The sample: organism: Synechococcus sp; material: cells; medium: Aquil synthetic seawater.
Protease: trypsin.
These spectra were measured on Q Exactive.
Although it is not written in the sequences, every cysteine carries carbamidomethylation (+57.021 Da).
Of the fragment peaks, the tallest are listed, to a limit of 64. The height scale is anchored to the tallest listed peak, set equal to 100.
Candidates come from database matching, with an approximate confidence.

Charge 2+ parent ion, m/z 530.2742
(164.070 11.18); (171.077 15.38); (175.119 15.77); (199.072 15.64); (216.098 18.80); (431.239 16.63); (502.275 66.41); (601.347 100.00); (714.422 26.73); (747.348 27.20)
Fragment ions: 175.12 [y1 +R]; 431.24 [y4 +QAG]; 502.28 [y5 +A]; 601.35 [y6 +V]; 714.42 [y7 +I]; 199.07 [b2-H2O]
Best candidate: ESEIVAQAGR (confidence 0.99)
Elemental formula: C43H74N14O17
Error: -1.7 ppm
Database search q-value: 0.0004
Order not fixed by the main ion series: E1-E3, Q7-G9